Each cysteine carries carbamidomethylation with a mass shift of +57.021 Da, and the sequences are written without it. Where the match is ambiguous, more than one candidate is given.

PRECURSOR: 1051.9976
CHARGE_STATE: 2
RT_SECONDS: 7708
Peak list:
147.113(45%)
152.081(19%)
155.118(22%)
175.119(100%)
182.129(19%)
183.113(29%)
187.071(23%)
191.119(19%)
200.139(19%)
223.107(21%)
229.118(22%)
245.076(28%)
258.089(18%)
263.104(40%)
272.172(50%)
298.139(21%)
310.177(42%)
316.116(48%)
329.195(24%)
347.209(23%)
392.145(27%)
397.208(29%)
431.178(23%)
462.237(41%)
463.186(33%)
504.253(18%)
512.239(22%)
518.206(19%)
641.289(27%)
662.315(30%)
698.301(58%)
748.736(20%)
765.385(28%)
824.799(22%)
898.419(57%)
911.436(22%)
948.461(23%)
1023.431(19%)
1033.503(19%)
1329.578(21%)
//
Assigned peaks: y6 (698.30), y8 (898.42), int. DEA (316.12), y1 (147.11), y2 (310.18), b4 (462.24), int. AFDE (463.19), b6 (662.32), y3 (397.21), b2-NH3 (183.11), int. FDE (392.15), b3-H2O (329.20), int. SDLD (431.18), b3 (347.21), y4 (512.24), b2 (200.14), b2-H2O (182.13)
Rank 1: KAFDEAISDLDSLGEDSYK
Confidence: very high, 99%
Precursor error: +5.5 ppm | Cleavages seen: 10 of 18 | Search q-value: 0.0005 | Protein match: 14-3-3-like protein (erb14, Q7X7A7) | Location: 201-219 | Species: Chlamydomonas reinhardtii | Observed mass: 2101.981 Da

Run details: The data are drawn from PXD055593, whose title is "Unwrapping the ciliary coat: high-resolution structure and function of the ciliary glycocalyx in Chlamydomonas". The sample was taken from Chlamydomonas reinhardtii. Experimental condition: strain: M32; genotype: wild type; material: isolated cilia. The digest was prepared with trypsin. Precursors were fragmented using HCD; instrument: Q Exactive HF.